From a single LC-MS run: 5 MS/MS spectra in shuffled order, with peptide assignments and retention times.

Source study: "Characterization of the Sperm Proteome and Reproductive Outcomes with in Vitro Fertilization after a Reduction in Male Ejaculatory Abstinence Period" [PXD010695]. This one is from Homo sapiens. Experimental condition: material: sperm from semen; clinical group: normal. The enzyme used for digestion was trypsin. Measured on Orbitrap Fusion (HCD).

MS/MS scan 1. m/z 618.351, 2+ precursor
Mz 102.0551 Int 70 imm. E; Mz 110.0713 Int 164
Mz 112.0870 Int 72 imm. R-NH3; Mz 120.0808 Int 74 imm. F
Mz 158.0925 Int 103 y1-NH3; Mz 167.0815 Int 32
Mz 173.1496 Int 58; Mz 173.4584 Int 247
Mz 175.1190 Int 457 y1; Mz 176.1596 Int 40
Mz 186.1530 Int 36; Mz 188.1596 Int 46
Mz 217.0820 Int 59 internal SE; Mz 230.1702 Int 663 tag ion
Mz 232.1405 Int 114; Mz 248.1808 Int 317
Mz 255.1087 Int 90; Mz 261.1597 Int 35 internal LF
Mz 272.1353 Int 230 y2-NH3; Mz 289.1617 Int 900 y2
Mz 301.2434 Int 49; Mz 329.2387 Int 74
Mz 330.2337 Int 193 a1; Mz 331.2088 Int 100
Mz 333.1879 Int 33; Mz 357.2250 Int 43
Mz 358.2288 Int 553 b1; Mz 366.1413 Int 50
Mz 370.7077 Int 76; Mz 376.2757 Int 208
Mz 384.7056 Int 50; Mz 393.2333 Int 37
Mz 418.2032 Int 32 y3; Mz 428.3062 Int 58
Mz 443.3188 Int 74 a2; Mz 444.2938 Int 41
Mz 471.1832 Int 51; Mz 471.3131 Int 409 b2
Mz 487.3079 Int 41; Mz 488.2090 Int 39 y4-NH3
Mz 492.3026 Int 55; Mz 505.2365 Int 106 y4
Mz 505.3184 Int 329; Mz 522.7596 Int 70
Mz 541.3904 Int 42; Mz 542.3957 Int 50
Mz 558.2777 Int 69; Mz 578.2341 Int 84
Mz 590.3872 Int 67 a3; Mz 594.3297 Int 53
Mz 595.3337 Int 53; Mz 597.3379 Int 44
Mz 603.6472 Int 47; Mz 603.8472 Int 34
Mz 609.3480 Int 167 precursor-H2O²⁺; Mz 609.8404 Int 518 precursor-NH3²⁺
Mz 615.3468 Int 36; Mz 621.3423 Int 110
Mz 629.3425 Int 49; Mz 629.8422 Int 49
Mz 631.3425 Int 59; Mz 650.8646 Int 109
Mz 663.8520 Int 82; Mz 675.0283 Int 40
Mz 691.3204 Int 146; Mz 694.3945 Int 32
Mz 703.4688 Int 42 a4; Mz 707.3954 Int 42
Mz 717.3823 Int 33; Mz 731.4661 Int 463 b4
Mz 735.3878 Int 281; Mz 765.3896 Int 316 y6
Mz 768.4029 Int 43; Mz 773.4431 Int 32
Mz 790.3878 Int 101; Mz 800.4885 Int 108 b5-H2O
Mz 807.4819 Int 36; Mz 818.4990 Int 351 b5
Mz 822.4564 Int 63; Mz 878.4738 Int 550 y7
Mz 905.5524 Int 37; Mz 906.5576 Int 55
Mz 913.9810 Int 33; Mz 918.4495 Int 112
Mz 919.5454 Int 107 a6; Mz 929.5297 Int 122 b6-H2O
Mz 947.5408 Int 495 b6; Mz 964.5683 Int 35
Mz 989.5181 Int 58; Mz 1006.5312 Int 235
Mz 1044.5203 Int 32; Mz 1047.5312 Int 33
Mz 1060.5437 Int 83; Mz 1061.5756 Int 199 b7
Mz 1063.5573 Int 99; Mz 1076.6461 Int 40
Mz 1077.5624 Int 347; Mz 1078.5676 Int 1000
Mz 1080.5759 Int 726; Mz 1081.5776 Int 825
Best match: [TMT6plex]-QLFLSENR
Reliability: firm
Retention time: 22.5 min

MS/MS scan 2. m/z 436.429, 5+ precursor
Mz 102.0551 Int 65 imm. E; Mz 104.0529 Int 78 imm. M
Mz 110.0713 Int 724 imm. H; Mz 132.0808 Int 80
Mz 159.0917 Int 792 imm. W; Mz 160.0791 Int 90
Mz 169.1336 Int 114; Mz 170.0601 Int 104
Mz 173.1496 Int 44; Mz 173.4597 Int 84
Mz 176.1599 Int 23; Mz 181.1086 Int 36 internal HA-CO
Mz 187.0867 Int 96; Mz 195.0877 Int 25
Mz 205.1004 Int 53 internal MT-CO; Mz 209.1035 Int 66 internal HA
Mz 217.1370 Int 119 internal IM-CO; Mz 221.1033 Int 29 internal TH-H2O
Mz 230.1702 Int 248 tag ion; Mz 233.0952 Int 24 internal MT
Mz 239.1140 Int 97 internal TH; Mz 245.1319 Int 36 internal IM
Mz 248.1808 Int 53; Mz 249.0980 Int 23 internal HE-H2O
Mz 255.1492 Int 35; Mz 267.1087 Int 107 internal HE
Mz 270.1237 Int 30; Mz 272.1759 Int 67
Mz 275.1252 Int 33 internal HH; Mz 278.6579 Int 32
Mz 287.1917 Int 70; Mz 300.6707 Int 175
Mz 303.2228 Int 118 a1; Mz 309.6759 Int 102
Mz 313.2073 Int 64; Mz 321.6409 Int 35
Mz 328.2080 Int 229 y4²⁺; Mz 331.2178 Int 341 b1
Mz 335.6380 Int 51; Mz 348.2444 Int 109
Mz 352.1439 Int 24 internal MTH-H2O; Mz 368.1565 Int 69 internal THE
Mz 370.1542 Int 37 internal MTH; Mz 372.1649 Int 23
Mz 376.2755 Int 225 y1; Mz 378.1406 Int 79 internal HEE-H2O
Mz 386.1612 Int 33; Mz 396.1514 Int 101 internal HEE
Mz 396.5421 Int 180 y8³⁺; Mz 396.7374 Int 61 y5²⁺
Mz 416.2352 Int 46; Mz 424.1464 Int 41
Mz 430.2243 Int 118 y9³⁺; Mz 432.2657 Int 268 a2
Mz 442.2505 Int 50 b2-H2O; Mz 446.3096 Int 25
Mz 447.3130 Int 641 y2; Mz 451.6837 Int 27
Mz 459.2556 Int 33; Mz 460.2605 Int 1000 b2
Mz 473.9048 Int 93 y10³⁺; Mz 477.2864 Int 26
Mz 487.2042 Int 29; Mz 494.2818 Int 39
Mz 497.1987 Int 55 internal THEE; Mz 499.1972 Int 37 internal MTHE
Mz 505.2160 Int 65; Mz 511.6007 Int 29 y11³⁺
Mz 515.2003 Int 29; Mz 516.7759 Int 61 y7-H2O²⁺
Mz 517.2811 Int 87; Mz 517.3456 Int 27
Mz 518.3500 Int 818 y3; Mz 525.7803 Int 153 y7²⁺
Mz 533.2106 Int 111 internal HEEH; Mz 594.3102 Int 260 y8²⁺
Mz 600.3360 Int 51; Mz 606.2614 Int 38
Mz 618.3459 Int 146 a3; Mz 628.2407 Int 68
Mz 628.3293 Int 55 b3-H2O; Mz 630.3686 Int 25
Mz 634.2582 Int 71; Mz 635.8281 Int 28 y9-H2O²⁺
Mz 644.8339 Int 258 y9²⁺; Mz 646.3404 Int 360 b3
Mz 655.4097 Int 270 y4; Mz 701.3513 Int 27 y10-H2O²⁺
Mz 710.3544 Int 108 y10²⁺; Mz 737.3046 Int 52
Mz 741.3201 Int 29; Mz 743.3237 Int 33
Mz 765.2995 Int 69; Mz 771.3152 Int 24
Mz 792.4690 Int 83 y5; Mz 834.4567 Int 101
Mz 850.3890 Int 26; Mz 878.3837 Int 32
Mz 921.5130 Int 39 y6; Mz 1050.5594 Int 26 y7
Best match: [TMT6plex]-TEWIMTHEEHHAAK[TMT6plex]
Reliability: firm
Retention time: 17.3 min

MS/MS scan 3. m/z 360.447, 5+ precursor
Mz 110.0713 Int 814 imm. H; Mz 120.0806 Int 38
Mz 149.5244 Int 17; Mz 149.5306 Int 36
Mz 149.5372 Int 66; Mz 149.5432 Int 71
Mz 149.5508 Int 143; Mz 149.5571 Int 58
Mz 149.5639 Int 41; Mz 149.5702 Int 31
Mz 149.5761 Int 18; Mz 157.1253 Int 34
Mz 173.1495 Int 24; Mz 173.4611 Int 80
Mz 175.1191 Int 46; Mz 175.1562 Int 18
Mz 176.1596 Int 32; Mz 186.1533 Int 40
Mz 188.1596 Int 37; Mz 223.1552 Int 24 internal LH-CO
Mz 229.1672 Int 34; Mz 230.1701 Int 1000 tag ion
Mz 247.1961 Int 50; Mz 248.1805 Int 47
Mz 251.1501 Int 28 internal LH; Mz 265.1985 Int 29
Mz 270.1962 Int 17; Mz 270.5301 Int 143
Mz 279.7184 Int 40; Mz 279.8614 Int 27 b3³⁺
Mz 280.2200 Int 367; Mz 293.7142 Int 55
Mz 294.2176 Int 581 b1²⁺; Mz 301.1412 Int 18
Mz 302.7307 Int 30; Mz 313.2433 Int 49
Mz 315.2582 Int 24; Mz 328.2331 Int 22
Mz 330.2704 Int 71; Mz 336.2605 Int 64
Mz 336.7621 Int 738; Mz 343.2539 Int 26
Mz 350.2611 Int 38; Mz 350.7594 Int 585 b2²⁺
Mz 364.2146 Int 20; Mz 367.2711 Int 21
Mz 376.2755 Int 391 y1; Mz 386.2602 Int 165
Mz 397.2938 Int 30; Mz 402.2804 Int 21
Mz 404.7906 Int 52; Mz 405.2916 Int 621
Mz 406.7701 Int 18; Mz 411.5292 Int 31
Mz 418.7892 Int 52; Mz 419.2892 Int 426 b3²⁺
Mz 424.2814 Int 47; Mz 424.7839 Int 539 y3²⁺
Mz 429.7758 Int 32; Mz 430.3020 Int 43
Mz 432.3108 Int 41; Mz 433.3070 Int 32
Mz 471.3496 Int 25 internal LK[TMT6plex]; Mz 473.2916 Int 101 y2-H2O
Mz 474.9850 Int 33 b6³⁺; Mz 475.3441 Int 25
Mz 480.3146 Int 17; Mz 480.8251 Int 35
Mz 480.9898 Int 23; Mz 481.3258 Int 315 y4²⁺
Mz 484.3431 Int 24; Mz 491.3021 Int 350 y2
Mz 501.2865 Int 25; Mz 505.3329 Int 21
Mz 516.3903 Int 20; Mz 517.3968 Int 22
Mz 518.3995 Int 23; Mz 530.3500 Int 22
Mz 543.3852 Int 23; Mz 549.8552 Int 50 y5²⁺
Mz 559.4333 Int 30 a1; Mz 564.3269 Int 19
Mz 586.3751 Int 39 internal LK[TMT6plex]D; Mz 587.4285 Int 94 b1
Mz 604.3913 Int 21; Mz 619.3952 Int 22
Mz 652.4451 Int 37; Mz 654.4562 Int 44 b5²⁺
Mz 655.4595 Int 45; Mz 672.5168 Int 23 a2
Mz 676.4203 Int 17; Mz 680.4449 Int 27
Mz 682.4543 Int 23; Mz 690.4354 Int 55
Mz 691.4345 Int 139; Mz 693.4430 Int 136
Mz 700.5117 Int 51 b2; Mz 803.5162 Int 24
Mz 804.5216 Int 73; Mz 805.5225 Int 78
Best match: [TMT6plex]-K[TMT6plex]LHLK[TMT6plex]DK[TMT6plex]
Reliability: firm
Retention time: 15.7 min

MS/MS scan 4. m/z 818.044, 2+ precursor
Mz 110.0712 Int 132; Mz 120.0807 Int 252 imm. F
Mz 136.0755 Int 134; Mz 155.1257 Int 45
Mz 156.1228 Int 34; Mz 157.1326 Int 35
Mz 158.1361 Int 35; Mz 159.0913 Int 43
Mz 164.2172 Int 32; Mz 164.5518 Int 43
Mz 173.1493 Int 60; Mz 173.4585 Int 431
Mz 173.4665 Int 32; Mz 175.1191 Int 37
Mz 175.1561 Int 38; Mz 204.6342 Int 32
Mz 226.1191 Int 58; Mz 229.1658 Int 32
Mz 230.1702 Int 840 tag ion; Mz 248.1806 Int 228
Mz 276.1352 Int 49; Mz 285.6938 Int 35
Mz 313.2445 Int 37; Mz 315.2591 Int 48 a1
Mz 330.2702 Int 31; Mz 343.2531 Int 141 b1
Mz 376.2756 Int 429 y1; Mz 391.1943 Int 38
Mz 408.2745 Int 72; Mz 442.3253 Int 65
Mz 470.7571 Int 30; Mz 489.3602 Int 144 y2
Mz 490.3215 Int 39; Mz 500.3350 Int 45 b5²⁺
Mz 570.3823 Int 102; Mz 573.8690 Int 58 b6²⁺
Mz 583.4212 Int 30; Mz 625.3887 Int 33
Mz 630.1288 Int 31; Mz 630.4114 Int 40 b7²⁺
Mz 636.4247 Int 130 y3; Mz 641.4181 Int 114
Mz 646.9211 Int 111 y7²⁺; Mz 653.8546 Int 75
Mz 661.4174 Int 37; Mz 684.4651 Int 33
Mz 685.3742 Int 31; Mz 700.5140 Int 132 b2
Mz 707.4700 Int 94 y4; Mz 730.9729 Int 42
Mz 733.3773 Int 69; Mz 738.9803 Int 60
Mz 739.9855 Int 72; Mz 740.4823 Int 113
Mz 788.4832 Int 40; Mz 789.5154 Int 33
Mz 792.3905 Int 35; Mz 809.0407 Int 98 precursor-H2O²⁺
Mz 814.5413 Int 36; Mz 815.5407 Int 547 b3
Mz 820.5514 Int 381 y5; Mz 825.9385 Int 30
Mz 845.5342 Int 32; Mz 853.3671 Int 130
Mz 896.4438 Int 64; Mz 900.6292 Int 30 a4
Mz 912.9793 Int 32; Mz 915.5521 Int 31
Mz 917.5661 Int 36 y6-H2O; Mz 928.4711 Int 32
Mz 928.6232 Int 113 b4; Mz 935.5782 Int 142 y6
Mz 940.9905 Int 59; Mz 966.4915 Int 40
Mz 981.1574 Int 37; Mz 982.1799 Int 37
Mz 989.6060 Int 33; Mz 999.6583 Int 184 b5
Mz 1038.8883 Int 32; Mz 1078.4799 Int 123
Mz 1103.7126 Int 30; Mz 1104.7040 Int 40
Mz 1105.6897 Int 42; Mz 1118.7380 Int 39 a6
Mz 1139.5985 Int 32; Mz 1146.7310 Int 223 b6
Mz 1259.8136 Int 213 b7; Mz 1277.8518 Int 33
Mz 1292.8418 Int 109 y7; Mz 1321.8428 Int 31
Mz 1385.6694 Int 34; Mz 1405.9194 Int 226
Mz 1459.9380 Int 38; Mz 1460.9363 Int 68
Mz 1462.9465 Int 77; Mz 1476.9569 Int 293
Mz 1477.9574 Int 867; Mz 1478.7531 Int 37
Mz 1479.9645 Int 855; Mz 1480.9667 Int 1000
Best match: [TMT6plex]-LK[TMT6plex]DLAFLK[TMT6plex]
Reliability: firm
Retention time: 29.7 min

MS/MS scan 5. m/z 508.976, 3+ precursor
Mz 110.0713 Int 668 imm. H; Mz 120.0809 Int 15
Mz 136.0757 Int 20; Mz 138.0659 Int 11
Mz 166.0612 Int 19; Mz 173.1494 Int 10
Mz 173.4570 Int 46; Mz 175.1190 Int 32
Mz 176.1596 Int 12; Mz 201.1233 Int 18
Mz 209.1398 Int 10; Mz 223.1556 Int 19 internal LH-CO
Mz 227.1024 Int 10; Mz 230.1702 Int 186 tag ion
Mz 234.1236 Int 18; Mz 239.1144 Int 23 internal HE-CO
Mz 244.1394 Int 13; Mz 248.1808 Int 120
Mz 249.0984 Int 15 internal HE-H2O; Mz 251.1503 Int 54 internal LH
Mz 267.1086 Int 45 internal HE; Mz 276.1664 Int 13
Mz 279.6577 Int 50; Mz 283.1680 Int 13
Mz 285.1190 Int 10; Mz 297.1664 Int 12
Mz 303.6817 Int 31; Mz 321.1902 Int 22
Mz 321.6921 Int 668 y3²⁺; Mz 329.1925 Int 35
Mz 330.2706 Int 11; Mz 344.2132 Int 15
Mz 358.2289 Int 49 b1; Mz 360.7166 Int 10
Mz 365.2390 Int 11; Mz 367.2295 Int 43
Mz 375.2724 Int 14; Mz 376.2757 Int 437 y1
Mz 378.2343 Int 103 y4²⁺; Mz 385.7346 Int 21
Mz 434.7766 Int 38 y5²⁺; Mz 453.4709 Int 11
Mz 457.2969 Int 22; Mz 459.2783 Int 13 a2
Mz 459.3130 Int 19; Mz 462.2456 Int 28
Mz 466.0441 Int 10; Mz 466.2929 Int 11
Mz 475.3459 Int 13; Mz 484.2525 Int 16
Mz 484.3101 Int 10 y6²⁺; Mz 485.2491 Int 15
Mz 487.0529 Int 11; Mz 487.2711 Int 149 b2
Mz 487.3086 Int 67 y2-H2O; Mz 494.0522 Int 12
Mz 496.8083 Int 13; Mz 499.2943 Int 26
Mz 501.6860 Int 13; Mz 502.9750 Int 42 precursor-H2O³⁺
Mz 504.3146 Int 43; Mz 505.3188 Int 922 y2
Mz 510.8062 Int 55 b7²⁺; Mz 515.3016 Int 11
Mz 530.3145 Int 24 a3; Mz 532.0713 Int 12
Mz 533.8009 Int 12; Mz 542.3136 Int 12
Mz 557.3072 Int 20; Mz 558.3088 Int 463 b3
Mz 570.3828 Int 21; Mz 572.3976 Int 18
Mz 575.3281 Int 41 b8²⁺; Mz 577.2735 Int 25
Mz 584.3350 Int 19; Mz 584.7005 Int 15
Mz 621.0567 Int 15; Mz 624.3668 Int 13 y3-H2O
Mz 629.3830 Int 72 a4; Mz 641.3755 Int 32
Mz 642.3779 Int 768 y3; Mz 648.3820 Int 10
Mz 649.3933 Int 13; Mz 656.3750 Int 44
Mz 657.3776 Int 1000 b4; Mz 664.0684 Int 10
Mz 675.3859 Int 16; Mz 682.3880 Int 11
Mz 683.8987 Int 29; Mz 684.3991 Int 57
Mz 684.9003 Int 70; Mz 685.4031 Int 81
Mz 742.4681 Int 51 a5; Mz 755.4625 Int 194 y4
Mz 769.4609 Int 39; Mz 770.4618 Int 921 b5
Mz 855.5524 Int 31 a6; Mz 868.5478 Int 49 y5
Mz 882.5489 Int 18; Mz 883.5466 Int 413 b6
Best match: [TMT6plex]-QEAVLLHEK[TMT6plex]
Reliability: firm
Retention time: 18.7 min